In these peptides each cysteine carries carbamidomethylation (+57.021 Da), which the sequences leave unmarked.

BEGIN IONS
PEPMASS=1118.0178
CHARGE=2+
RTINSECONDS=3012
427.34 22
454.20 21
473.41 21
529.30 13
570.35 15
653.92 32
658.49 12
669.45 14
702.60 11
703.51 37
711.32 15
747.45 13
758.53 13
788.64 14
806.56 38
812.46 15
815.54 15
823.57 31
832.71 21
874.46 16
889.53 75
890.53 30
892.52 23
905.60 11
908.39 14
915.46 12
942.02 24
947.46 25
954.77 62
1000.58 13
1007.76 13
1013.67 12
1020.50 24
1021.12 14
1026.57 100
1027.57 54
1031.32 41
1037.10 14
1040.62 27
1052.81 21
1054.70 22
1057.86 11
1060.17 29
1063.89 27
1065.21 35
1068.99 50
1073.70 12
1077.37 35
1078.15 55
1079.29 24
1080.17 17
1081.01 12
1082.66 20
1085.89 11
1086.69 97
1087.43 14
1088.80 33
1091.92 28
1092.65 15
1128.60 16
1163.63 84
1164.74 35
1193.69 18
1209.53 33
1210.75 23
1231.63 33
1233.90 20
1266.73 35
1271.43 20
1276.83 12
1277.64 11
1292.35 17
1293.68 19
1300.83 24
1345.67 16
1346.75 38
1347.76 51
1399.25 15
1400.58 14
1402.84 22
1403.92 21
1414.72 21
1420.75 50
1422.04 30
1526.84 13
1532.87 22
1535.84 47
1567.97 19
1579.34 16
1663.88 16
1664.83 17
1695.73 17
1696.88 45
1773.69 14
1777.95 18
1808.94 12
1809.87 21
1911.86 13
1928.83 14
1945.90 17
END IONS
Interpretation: VPMMLQDQEHHWYLHDR (99%)
Chemical formula: C99H143N29O27S2
Error: +2.7 ppm
Protein match: Kallistatin (SERPINA4, P29622)
Residues: 243-259
Observed mass: 2234.021 Da
Annotation:
mz,ion
427.34,y3 +HDR
703.51,y5 +YL
889.53,y6 +W
1026.57,y7 +H
1163.63,y8 +H
1420.75,y10 +QE
1535.84,y11 +D
1663.88,y12 +Q
832.71,y12²⁺
954.77,y14²⁺ +ML
815.54,b7
1209.53,b10 +QEH
1346.75,b11 +H
1532.87,b12 +W
1695.73,b13 +Y
1808.94,b14 +L
1945.90,b15 +H
1031.32,b16²⁺ +D
890.53,y6 M+1
1027.57,y7 M+1
1164.74,y8 M+1
1664.83,y12 M+1

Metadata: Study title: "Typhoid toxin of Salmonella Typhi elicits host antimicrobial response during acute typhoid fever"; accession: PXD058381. This one is from Homo sapiens. The sample: material: blood plasma, immunodepleted of 14 abundant proteins. Proteins were subjected to digestion with trypsin. Spectra were acquired by CID fragmentation; the instrument was LTQ Orbitrap Elite. Fragments were measured at unit resolution, so match them within 0.5 m/z.